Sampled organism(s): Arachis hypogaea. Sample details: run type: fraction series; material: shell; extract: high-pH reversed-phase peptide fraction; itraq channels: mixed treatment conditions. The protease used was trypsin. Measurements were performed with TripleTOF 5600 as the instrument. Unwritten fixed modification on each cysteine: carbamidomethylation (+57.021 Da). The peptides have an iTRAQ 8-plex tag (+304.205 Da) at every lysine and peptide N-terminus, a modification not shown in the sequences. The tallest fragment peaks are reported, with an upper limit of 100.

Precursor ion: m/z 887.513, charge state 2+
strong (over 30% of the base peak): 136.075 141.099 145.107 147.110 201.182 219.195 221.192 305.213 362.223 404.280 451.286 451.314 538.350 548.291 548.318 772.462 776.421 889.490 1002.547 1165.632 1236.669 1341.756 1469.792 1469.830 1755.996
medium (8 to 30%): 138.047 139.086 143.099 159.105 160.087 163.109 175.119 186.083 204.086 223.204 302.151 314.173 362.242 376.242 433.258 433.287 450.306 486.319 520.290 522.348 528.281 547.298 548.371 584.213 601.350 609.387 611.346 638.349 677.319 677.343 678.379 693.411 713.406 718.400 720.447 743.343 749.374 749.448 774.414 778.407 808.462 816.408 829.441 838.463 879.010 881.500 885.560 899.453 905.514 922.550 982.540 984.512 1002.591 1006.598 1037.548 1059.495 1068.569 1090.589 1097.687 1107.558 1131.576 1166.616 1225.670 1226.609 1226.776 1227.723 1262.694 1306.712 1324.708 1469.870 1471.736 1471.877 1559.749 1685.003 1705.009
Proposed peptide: GAN[+0.9840]EVLLYASK [near certain, 99%]
Modified residues: deamidation on N3 | Intensity explained: 26% | Backbone bonds with an ion: 9 of 10 | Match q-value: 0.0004 | Measured neutral mass: 1773.011 Da | Order not fixed by the main ion series: G1-A2
Peak annotations: [(136.075, "imm. Y"), (305.213, "tag ion"), (451.314, "y1"), (538.350, "y2"), (548.291, "b3"), (609.387, "y3"), (677.343, "b4"), (772.462, "y4"), (776.421, "b5"), (879.010, "prec-NH3++"), (889.490, "b6"), (1002.591, "b7"), (1097.687, "y7"), (1165.632, "b8"), (1236.669, "b9"), (1324.708, "y9-NH3"), (1341.756, "y9")]